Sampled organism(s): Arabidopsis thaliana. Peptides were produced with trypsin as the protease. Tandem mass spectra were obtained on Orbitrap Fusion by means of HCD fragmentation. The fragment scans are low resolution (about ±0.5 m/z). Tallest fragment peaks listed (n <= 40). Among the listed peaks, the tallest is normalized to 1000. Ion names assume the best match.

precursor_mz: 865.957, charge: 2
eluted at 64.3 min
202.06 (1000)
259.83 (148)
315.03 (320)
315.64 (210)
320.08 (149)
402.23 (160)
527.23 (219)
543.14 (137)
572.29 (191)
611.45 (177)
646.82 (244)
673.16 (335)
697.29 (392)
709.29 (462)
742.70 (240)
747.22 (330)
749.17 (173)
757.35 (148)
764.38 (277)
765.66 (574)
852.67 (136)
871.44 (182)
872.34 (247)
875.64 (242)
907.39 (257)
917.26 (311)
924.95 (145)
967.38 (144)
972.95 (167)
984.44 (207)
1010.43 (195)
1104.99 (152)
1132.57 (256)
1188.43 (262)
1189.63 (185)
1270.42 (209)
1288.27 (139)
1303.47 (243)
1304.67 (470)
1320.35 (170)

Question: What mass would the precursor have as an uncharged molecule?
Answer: 1729.899 Da. Working: subtract the proton mass 1.00728 from the m/z, then multiply by 2.

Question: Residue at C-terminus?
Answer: K, lysine.

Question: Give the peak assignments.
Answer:
- b2, 202.06
- y13^2, 765.66
- y12^2, 709.29
- b7, 747.22
- b3, 315.03
- y10, 1188.43
- y11, 1303.47
- y8, 984.44
- a6, 572.29
- y10 iso1, 1189.63
- y7, 871.44
- y8-17, 967.38
- b5, 543.14

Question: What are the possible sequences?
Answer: SNLLDGFIENRPDLK (0.99)